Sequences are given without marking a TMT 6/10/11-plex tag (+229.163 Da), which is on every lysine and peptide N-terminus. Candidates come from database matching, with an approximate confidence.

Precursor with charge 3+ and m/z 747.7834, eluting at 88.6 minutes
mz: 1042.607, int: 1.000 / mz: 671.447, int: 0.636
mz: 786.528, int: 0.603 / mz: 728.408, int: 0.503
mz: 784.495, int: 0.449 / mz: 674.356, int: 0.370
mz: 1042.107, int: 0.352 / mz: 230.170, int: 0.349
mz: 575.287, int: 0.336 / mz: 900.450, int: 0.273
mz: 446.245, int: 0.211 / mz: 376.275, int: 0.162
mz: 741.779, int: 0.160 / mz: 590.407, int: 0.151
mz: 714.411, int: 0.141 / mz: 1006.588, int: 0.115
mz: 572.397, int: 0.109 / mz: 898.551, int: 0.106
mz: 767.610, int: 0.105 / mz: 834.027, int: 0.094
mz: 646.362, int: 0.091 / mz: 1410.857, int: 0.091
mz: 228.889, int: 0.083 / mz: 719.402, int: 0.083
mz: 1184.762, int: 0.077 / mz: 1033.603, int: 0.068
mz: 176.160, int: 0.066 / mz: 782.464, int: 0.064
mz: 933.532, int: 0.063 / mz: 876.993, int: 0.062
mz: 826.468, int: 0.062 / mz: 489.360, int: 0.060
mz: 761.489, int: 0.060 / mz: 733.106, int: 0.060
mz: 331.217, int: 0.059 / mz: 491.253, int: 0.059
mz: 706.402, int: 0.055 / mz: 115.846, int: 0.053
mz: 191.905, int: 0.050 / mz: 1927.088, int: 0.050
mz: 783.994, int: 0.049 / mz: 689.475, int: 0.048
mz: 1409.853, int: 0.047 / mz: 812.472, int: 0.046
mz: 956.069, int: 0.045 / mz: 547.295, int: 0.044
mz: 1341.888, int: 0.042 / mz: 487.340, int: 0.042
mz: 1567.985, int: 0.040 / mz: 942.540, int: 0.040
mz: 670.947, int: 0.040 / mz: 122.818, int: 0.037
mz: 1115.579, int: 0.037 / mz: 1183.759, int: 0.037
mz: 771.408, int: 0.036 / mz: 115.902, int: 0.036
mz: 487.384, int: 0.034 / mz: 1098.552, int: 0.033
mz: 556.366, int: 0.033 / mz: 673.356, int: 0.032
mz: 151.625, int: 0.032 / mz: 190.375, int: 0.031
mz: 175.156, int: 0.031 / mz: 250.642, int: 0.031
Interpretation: TDEVPEPTKPVTIK
Estimated probability: 99%
Not ruled out: nothing close
Mods: only the fixed ones | Formula: C93[13C]12H176N19[15N]3O30 | Monoisotopic mass: 2240.3236 Da | Error: +2.1 ppm | Explained intensity: 64% | Cleavages seen: 12 of 13 | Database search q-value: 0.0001 | Precursor neutral mass: 2240.328 Da | Order not fixed by the main ion series: P7-T8
Explained peaks: 671.447: y8^2+, 786.528: y5, 728.408: b9^2+, 784.495: y10^2+, 674.356: b4, 230.170: whole tag, 575.287: b3, 900.450: b6, 446.245: b2, 376.275: y1, 741.779: p-H2O^3+, 590.407: y3, 572.397: y6^2+, 898.551: y12^2+, 834.027: y11^2+, 646.362: a4, 719.402: b9-H2O^2+, 782.464: int(PEPTK), 933.532: b13^2+, 876.993: b12^2+, 826.468: b11^2+, 489.360: y2, 331.217: b1, 689.475: y4, 956.069: y13^2+, 547.295: a3, 1341.888: y8, 1567.985: y10, 771.408: b5, 1098.552: b8, 556.366: int(PTK)

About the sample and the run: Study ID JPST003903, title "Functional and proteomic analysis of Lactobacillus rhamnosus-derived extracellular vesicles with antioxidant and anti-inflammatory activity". Source organism: Lacticaseibacillus rhamnosus. The sample: strain: BS-Pro-8 (KCTC 15876BP); material: bacterial vesicles (extracellular vesicles and cell-derived vesicles, pooled); method: TMT 6-plex, nano-LC C18, Orbitrap Exploris 480; tmt channels: extracellular vesicles and cell-derived vesicles. The peptides result from digestion with trypsin. Ion dissociation was performed by HCD.